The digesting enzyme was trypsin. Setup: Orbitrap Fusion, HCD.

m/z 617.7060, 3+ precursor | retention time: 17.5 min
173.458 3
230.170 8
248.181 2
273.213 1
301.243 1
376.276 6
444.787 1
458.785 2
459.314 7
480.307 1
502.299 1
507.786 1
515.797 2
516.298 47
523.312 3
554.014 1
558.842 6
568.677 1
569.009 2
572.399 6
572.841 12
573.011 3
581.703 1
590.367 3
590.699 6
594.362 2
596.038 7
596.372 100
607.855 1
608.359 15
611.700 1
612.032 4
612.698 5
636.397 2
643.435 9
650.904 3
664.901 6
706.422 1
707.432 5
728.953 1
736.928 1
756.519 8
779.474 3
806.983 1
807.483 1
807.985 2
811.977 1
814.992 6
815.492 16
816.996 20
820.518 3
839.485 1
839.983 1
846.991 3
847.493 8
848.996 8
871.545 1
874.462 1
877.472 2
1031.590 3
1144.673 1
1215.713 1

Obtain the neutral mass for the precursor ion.
1850.096 Da, calculated as (m/z − 1.00728) × 3.

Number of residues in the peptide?
It contains 10 residues.

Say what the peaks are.
376.28: y1 +K[+229.1629], 523.31: y2 +M[+15.9949], 636.40: y3 +L, 707.43: y4 +A, 820.52: y5 +I, 458.79: b4²⁺, 1031.59: b5 +D, 516.30: b5²⁺, 1144.67: b6 +I, 572.84: b6²⁺, 1215.71: b7 +A, 608.36: b7²⁺, 664.90: b8²⁺ +L, 459.31: y2-CH4SO, 572.40: y3-CH4SO, 643.44: y4-CH4SO, 756.52: y5-CH4SO, 871.55: y6-CH4SO, 507.79: b5-NH3²⁺, 596.37: prec-CH4SO³⁺, 611.70: prec-H2O³⁺, 612.03: prec-NH3³⁺, 230.17: cleaved tag

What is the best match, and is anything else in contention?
{"[+229.1629]-TK[+229.1629]NNDIALM[+15.9949]K[+229.1629]": "very strong"}

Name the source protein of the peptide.
Transmembrane protease serine 2 (TMPRSS2, O15393), residues 341 to 350.

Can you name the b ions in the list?
b4, b5, b6, b7 and b8.

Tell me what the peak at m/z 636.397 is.
What appears at m/z 636.397 is y3, namely the last 3 residues (LMK), charge 1+.

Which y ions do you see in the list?
y1, y2, y3, y4 and y5.